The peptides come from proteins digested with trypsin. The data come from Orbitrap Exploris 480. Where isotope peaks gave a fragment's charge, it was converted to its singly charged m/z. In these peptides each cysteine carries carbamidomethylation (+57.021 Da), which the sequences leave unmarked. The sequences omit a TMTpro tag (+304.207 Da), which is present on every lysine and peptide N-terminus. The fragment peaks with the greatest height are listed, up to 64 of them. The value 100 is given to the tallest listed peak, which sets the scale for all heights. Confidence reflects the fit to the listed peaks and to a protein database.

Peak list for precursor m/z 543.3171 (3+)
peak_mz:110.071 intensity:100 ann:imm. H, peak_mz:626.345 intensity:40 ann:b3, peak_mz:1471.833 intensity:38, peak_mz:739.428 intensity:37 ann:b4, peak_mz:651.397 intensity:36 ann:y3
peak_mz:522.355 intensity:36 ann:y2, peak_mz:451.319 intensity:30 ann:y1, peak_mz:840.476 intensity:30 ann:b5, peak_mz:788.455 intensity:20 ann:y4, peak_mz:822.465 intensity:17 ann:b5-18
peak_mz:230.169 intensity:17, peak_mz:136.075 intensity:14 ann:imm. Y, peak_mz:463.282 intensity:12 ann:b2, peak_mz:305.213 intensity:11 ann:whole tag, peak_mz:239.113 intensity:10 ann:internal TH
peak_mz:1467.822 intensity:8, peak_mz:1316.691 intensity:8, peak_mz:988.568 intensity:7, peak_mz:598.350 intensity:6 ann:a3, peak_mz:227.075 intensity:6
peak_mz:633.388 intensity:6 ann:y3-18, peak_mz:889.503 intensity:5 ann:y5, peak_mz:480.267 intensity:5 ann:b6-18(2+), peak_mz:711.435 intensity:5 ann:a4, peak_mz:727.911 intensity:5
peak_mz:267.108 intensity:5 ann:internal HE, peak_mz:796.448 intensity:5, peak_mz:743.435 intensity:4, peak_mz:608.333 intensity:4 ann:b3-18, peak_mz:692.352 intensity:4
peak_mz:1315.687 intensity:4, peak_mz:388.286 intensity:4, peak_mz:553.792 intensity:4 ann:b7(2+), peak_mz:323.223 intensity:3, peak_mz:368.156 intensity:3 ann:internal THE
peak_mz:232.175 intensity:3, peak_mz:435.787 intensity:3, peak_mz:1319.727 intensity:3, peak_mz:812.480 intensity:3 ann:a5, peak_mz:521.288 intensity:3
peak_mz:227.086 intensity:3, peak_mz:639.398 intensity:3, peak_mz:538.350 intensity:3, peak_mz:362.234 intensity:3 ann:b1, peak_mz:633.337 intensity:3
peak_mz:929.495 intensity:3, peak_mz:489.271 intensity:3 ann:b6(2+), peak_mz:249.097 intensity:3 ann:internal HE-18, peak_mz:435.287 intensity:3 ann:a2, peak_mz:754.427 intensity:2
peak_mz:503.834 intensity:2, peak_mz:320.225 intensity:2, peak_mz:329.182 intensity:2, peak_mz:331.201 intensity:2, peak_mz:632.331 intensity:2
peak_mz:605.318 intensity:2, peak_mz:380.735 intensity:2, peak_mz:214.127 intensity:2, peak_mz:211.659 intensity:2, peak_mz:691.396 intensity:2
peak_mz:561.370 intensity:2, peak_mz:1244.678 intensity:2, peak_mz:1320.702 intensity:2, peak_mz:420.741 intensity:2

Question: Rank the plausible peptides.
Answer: GTYLTHEAK (0.99)

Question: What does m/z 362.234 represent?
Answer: The peak at m/z 362.234 is b1: the first residue (G), charge 1+.

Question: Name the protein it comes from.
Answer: Cell adhesion molecule 3 (Cadm3, Q1WIM3), residues 358 to 366.

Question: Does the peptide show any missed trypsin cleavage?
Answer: Missed sites: 0.

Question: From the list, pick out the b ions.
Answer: b1, b2, b3, b4, b5, b6 and b7.